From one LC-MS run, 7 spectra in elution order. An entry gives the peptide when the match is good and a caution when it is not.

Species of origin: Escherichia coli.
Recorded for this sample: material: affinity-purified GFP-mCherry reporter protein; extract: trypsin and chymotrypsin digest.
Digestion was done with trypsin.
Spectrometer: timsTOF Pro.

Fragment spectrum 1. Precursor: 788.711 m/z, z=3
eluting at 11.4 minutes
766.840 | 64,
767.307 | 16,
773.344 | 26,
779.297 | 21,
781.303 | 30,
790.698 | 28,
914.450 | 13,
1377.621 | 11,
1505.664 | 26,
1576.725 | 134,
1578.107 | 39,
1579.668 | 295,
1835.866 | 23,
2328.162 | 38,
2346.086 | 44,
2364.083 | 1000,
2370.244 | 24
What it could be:
- AASEAVKDAALS[+27.9949]C[+57.0215]DQFFVNHR 0.35
- none of these 0.65
Precursor neutral mass: 2363.111 Da
Annotated peaks:
| m/z | ion |
|---|---|
| 773.34 | b15(2+) |
| 914.45 | b10 |
| 1835.87 | y15 |

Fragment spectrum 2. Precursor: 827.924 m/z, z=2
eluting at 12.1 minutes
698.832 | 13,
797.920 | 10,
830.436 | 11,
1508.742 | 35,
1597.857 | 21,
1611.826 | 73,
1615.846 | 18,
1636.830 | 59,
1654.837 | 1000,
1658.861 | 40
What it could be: no peptide assigned
Precursor neutral mass: 1653.833 Da

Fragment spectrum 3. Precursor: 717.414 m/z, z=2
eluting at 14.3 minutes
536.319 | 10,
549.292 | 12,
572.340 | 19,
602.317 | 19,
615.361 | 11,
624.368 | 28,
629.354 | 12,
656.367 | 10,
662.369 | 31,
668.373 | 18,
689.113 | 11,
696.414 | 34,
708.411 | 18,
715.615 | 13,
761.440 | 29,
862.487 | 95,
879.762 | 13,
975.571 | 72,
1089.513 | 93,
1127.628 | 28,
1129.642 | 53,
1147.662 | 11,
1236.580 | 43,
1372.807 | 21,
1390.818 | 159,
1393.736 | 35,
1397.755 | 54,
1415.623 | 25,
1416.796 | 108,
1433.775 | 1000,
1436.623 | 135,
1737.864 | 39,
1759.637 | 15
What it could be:
- VSTK[+43.0058]LTVLDSLSK 0.75
- [+43.0058]-VSTKLTVLDSLSK 0.15
Too few site-determining ions to place the modification firmly.
Precursor neutral mass: 1432.813 Da
Annotated peaks, assuming the first:
| m/z | ion |
|---|---|
| 549.29 | y5 |
| 572.34 | b5 |
| 615.36 | y11-H2O(2+) |
| 624.37 | y11(2+) |
| 656.37 | b6-NH3 |
| 662.37 | y6 |
| 708.41 | prec-H2O(2+) |
| 761.44 | y7 |
| 862.49 | y8 |
| 975.57 | y9 |
| 1129.64 | y10-NH3 |

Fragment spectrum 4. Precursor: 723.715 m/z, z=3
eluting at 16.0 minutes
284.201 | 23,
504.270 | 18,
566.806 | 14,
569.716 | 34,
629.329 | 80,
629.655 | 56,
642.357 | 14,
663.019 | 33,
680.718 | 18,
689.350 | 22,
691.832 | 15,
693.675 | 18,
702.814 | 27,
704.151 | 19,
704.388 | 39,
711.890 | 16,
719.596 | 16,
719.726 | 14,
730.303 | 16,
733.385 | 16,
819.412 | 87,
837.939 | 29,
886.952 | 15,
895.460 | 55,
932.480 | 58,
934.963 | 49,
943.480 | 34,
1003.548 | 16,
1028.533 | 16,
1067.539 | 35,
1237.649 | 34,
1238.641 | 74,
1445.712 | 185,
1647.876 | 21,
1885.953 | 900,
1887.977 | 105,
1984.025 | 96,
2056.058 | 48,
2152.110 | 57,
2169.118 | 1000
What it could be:
- IAVPDGEKT[+27.9949]LNAIDSLAASGAK 0.40
- none of these 0.60
Precursor neutral mass: 2168.123 Da
Annotated peaks:
| m/z | ion |
|---|---|
| 284.20 | b3 |
| 504.27 | y6 |
| 704.39 | y8 |
| 733.39 | b14(2+) |
| 819.41 | y9 |
| 895.46 | b18-H2O(2+) |
| 934.96 | y19-NH3(2+) |
| 943.48 | y19(2+) |
| 1003.55 | y11 |
| 1028.53 | y21(2+) |
| 1237.65 | b12 |
| 1647.88 | b16-H2O |
| 1885.95 | y19 |
| 2056.06 | y21 |

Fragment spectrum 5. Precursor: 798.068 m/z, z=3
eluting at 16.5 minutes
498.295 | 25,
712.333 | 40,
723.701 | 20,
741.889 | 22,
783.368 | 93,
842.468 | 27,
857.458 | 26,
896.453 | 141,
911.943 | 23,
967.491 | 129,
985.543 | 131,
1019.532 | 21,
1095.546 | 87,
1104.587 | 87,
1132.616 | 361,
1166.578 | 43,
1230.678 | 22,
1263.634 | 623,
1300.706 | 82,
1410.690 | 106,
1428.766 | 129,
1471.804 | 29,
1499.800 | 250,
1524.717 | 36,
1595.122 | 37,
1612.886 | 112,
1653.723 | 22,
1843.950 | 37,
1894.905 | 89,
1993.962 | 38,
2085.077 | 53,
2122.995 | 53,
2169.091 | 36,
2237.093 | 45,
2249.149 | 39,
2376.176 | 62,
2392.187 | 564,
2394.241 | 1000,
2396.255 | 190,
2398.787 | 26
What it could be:
- [+43.0058]-ILEVLQEPDNHHVSAEDLYK 0.30
- none of these 0.70
Precursor neutral mass: 2391.182 Da
Annotated peaks:
| m/z | ion |
|---|---|
| 498.30 | b4 |
| 1524.72 | y13 |
| 1653.72 | y14 |
| 1894.91 | y16 |
| 1993.96 | y17 |
| 2123.00 | y18 |
| 2392.19 | prec |

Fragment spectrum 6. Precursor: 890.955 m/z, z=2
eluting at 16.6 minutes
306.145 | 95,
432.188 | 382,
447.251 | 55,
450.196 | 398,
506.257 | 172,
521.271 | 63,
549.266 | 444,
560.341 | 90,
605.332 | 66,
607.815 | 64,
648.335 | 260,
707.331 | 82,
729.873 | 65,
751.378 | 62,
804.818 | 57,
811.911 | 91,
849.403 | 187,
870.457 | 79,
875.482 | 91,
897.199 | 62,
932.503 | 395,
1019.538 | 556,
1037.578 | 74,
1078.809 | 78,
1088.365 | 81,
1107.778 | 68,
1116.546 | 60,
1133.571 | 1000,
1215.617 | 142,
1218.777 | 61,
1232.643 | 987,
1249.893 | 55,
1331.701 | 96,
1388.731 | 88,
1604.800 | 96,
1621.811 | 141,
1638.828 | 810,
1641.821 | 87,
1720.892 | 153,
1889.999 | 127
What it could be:
- [+43.0058]-VYSGVVNSGDTVLNSVK 0.90
Modifications: carbamylation on the N-terminus | Elemental formula: C76H125N21O28 | Theoretical neutral mass: 1779.9003 Da | Bond coverage: 11 of 16 | Precursor neutral mass: 1779.895 Da
Annotated peaks:
| m/z | ion |
|---|---|
| 306.15 | b2 |
| 432.19 | b4-H2O |
| 447.25 | y4 |
| 450.20 | b4 |
| 521.27 | a5 |
| 549.27 | b5 |
| 560.34 | y5 |
| 607.82 | y12-H2O(2+) |
| 648.34 | b6 |
| 729.87 | y15-NH3(2+) |
| 849.40 | b8 |
| 875.48 | y8 |
| 932.50 | y9 |
| 1019.54 | y10 |
| 1116.55 | y11-NH3 |
| 1133.57 | y11 |
| 1215.62 | y12-NH3 |
| 1232.64 | y12 |
| 1331.70 | y13 |
| 1388.73 | y14 |
| 1621.81 | y16-NH3 |
| 1638.83 | y16 |

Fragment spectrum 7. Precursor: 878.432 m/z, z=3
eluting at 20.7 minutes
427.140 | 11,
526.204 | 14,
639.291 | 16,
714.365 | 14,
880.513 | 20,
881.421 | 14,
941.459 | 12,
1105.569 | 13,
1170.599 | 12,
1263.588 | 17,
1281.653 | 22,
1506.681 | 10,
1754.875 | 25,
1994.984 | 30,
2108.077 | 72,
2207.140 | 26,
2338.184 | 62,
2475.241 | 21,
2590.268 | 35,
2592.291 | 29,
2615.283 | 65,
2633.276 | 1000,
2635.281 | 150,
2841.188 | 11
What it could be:
- [+43.0058]-DHMVLLEFVTAAGITHGMDELYK 0.35
- none of these 0.65
Precursor neutral mass: 2632.274 Da
Annotated peaks:
| m/z | ion |
|---|---|
| 427.14 | b3 |
| 526.20 | b4 |
| 639.29 | b5 |
| 881.42 | b7 |
| 941.46 | y17(2+) |
| 1263.59 | y11 |
| 1994.98 | y18 |
| 2108.08 | y19 |
| 2207.14 | y20 |
| 2338.18 | y21 |
| 2475.24 | y22 |
| 2633.28 | prec |